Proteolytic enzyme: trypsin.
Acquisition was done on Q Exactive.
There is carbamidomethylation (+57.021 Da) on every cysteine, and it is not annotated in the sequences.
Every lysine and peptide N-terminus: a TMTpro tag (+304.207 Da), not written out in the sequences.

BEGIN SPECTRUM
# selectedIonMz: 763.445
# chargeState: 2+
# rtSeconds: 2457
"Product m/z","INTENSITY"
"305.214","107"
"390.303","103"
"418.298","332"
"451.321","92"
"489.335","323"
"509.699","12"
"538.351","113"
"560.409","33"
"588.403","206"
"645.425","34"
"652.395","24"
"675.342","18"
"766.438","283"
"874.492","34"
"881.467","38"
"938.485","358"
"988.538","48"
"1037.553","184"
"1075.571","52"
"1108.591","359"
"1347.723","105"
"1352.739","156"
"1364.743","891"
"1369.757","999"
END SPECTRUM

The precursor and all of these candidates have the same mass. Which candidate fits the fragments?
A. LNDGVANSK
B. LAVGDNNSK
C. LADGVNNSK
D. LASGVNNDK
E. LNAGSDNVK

Best fit: B

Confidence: 99%
Ions assigned: y1 451.321 | y2 538.351 | y3 652.395 | y4 766.438 | y5 881.467 | y6 938.485 | y7 1037.553 | y8 1108.591 | b1 418.298 | b2 489.335 | b3 588.403 | b4 645.425 | b6 874.492 | b7 988.538 | b8 1075.571 | a1 390.303 | a3 560.409 | whole tag 305.214